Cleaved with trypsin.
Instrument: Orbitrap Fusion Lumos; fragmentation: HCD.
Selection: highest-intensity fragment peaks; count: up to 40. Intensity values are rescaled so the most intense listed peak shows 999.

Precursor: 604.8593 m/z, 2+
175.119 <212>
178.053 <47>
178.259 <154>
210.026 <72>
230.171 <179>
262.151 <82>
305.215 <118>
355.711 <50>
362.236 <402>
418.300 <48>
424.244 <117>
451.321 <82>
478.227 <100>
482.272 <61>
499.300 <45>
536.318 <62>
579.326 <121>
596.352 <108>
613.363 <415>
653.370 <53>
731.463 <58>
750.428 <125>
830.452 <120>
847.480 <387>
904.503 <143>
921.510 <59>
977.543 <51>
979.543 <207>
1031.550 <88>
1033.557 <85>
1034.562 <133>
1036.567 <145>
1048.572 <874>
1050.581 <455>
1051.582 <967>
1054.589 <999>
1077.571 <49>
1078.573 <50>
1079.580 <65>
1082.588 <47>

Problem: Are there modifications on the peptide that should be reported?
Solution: Yes. To be listed: a TMTpro tag on the N-terminus.

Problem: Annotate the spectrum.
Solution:
  175.12 y1
  499.30 y5
  596.35 y6
  653.37 y7
  750.43 y8
  847.48 y9
  424.24 y9^2+
  362.24 b1
  613.36 b4
  921.51 b8
  482.27 y5-NH3
  579.33 y6-NH3
  830.45 y9-NH3
  305.22 cleaved tag

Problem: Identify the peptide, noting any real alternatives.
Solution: [TMTpro]-GPPGPPGGLR
Match confidence: 99%
Alternative assignments: -

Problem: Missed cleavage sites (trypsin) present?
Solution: Missed cleavages: none.

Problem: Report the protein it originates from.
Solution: Contactin-1 (Cntn1, P12960), residues 604 to 613.

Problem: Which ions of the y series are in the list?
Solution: y1, y5, y6, y7, y8 and y9.